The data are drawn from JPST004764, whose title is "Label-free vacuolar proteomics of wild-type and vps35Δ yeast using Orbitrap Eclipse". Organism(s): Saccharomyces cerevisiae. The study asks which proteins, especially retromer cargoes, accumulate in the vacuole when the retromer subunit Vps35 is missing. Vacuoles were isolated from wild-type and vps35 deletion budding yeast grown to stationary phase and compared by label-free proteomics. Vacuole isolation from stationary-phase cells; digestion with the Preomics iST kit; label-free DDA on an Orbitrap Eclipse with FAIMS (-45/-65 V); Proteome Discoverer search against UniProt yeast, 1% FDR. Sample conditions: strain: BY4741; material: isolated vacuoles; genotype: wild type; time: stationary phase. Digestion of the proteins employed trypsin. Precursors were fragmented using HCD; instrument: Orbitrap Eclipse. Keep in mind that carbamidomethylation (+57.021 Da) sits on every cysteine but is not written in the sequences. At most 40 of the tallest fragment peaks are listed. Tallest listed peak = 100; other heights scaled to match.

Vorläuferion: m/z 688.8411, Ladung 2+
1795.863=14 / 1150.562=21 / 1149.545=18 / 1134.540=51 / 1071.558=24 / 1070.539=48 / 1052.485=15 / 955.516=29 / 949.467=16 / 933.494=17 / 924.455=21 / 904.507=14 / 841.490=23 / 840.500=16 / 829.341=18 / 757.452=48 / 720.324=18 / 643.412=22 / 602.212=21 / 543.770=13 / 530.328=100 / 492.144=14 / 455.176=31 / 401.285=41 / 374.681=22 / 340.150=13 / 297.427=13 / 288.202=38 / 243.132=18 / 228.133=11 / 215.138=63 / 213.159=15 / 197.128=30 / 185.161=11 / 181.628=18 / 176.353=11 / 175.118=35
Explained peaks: y1 at 175.118 | y2 at 288.202 | y3 at 401.285 | y4 at 530.328 | y5 at 643.412 | y6 at 757.452 | y9 at 1134.540 | b2 at 243.132 | y8-CH4SO at 955.516 | y9-CH4SO at 1070.539 | b3-H2O at 340.150 | b4-H2O at 455.176 | b5-H2O at 602.212 | b7-H2O at 829.341 | a2 at 215.138 | internal-NI at 228.133
Putative peptide: ELDDM(ox)NIEIIR [0.99]
Modifications: oxidation on M5; Formula: C57H97N15O22S; Monoisotopic mass: 1375.6653 Da; Intensity explained: 62%; Backbone bonds with an ion: 7 of 10; Organism: Saccharomyces cerevisiae; Stretches of unproven order: E1-L2, D3-M5